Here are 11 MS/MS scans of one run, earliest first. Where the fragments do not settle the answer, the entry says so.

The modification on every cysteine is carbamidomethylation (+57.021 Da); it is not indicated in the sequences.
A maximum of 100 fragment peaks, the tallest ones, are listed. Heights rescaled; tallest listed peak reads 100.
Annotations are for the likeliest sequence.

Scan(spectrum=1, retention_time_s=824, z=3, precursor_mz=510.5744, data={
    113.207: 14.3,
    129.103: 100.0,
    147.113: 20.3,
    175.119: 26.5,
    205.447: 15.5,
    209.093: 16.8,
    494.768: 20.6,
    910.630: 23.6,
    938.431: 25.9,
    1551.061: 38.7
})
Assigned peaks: none made
Assignment: none found
Precursor neutral mass: 1528.701 Da

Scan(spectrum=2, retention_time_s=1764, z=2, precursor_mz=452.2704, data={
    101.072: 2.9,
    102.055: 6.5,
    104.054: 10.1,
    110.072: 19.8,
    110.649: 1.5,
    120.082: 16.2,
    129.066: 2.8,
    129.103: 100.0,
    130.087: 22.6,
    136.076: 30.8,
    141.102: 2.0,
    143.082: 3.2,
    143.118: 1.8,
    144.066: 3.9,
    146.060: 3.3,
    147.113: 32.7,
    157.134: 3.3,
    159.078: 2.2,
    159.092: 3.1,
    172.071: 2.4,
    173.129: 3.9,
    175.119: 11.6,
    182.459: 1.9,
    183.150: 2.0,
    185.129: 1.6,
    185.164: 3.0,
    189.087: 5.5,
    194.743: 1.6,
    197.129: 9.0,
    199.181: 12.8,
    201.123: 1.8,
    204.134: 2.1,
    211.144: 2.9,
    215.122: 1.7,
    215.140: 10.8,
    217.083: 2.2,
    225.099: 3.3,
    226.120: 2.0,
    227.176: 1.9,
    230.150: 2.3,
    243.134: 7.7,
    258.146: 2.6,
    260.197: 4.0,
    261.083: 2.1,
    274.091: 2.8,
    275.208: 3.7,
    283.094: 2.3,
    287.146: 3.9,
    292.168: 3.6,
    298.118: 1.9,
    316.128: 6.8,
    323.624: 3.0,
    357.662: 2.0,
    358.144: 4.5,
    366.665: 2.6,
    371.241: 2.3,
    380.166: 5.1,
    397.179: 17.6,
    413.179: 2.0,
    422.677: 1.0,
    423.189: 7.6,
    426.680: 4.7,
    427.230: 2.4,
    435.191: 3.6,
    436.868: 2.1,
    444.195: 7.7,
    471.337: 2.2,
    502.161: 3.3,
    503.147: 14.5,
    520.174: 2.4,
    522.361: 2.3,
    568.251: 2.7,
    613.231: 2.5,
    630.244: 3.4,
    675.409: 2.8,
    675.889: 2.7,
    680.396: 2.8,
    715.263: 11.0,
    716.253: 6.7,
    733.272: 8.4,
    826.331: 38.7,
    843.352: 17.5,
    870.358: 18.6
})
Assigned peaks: none made
Assignment: not identified
Precursor neutral mass: 902.526 Da

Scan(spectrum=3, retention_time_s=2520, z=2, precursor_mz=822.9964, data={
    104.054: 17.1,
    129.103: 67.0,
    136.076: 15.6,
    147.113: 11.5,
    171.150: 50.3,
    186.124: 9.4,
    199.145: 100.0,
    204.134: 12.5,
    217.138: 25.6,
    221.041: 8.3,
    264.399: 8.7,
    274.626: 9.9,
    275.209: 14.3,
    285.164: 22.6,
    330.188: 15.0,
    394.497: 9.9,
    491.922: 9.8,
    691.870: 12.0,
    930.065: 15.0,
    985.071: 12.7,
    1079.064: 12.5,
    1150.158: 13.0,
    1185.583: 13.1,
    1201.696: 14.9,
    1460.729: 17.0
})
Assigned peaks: none made
Assignment: not identified
Precursor neutral mass: 1643.978 Da

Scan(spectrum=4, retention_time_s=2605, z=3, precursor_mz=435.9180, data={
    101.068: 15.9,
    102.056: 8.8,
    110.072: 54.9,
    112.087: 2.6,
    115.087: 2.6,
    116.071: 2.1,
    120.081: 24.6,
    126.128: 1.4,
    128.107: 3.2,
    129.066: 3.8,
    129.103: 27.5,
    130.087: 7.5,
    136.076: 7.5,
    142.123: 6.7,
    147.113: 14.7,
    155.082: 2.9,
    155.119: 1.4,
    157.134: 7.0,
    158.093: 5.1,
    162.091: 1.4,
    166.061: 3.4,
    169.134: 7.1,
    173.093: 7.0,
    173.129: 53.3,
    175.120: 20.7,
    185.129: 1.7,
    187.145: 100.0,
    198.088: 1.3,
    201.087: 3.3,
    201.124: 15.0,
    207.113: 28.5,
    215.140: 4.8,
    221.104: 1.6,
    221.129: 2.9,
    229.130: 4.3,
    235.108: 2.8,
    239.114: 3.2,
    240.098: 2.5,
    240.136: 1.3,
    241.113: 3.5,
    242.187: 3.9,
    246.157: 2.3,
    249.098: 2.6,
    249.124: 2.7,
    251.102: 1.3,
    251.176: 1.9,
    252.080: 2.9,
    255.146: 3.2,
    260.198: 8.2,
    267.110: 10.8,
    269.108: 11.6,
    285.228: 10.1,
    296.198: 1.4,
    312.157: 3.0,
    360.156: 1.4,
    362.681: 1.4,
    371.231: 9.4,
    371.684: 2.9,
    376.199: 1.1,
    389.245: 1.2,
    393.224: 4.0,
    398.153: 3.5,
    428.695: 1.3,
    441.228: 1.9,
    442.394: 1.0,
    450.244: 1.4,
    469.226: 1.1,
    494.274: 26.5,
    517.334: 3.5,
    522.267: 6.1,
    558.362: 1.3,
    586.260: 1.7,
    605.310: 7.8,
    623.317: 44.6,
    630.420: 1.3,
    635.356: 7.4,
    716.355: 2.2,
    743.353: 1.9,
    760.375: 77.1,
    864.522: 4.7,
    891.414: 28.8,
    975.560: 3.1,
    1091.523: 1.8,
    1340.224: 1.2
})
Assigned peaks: y1 (147.113) | y2 (260.198) | y3 (389.245) | y4 (517.334) | y5 (630.420) | y7 (864.522) | b2 (185.129) | y1-H2O (129.103) | y1-NH3 (130.087) | y2-H2O (242.187) | y3-H2O (371.231) | y8-NH3 (975.560) | a2 (157.134) | E immonium (102.056) | F immonium (120.081)
Assignment: LAEQSFLKEIK [good, 90%]
Modified residues: none | Molecular formula: C60H100N14O18 | Precursor error: -1.4 ppm | Cleavages seen: 7 of 10 | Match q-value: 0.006 | Source protein: S46 family peptidase (FUT82_12200, A0A0B7GRI3) | Precursor neutral mass: 1304.732 Da | Stretches of unproven order: L1-A2, E3-Q4, S5-F6
Likely interfering peptide: TLSLMHETFAR [z=3] - y1 (175.120) | b2 (215.140) | y2 (246.157) | y3 (393.224) | y4 (494.274) | y5 (623.317) | y6 (760.375) | y7 (891.414)

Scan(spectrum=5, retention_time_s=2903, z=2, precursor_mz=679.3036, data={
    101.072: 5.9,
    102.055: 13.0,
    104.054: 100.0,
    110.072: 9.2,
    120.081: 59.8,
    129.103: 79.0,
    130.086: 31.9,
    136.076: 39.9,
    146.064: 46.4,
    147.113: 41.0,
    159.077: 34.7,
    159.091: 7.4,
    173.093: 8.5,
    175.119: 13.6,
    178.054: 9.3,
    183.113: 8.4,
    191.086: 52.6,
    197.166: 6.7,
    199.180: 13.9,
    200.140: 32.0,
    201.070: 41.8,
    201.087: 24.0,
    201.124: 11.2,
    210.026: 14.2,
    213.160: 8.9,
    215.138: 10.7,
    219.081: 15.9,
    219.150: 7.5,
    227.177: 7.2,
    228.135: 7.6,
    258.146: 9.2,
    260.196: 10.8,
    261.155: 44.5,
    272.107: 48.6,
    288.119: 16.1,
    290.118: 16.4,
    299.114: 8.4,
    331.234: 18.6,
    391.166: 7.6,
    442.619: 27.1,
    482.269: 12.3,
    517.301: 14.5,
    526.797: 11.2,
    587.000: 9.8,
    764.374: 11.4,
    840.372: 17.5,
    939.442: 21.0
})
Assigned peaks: none made
Assignment: unassigned
Precursor neutral mass: 1356.593 Da

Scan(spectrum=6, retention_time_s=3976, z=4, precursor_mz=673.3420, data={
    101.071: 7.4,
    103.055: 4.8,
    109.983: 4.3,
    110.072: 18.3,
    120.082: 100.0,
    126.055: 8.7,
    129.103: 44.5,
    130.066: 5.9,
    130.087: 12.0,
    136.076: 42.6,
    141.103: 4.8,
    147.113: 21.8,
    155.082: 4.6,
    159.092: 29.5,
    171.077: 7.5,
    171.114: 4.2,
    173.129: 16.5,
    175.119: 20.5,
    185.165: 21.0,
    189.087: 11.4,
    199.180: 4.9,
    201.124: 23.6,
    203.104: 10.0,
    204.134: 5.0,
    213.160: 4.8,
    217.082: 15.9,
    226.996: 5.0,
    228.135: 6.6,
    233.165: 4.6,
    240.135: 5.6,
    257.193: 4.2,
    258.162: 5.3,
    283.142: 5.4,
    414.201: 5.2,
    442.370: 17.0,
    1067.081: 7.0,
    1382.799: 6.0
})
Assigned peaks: none made
Assignment: not identified
Precursor neutral mass: 2689.339 Da

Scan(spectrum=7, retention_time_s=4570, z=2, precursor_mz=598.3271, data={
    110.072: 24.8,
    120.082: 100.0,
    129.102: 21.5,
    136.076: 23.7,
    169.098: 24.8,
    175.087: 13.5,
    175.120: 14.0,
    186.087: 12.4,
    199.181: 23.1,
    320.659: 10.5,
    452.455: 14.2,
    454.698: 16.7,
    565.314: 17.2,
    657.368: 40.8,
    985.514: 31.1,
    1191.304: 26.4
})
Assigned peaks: none made
Assignment: not identified
Precursor neutral mass: 1194.640 Da

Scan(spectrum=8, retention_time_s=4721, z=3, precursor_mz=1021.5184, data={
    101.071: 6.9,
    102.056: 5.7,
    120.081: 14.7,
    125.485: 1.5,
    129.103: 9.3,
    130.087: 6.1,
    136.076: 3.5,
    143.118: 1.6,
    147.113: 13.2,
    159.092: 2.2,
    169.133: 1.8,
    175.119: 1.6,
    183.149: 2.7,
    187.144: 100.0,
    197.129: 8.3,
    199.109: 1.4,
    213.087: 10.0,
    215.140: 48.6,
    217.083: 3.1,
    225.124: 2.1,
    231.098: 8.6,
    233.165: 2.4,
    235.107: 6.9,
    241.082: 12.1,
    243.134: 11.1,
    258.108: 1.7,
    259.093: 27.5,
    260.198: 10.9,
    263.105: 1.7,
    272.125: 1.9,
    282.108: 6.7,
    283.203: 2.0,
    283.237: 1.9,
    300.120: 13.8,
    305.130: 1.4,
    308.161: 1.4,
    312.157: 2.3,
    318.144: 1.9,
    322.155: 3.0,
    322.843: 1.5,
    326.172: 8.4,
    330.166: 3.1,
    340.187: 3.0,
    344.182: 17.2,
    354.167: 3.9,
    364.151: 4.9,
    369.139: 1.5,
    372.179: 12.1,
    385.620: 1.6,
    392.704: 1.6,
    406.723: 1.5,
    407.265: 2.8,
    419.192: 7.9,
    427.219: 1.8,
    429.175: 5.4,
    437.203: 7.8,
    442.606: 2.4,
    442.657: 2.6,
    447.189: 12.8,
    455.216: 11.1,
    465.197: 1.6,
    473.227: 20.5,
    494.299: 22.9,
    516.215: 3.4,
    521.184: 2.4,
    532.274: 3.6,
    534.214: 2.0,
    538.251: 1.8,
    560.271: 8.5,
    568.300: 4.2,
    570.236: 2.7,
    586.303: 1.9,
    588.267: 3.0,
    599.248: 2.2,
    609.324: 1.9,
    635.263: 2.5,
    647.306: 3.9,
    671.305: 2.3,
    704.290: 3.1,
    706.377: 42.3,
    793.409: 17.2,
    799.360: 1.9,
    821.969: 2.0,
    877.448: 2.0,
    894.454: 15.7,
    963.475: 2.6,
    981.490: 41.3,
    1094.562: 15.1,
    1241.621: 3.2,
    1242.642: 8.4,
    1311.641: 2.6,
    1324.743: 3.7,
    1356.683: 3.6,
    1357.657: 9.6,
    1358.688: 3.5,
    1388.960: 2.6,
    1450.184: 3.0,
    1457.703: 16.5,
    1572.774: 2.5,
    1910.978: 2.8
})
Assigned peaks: none made
Assignment: unknown
Precursor neutral mass: 3061.533 Da
Part of the spectrum fits: TIEELTDFLSTSPDSFIK [z=2] - y1 (147.113) | b2 (215.140) | y2 (260.198) | b3 (344.182) | y3 (407.265) | b4 (473.227) | y4 (494.299) | y5 (609.324) | y6 (706.377) | y7 (793.409) | y8 (894.454) | y9 (981.490)

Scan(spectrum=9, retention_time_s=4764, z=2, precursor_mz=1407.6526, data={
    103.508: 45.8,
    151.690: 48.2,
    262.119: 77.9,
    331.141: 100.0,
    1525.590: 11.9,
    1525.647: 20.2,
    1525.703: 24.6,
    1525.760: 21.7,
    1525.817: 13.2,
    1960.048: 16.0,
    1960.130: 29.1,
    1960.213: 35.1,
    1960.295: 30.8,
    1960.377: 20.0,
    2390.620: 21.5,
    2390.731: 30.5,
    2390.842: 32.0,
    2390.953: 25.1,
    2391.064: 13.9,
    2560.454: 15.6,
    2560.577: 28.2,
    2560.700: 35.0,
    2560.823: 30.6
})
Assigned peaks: y12 (1525.703) | b2 (262.119) | b3-H2O (331.141)
Assignment: NFSFVEESFTTPELPDYMQLEYK [tentative, 60%]
Precursor neutral mass: 2813.291 Da

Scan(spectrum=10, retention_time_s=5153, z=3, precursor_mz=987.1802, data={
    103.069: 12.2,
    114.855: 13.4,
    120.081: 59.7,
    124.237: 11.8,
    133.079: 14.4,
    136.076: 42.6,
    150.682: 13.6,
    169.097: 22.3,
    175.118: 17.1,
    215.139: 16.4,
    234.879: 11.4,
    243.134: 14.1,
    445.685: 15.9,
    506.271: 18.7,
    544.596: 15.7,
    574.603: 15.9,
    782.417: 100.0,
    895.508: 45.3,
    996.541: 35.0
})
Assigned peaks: y1 (175.118) | y4 (506.271) | y6 (782.417) | y7 (895.508) | y8 (996.541) | b2 (243.134) | a2 (215.139) | internal PA (169.097) | F immonium (120.081) | Y immonium (136.076)
Assignment: IEFSNPAEQTIVFTGDTLTIYLPAYR [tentative, 60%]
Precursor neutral mass: 2958.519 Da

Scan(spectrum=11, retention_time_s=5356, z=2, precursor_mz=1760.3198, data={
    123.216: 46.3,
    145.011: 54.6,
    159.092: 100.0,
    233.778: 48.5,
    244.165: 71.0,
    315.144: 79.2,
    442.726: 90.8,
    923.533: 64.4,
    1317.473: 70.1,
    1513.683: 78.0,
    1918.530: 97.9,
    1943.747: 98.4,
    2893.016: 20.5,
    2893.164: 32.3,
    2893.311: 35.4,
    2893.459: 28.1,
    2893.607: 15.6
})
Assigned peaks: none made
Assignment: no reliable match
Precursor neutral mass: 3518.625 Da

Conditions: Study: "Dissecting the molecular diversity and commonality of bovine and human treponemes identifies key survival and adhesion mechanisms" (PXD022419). Conditions of this sample: material: cell pellet. Protease for the digest: trypsin. MS used: Q Exactive.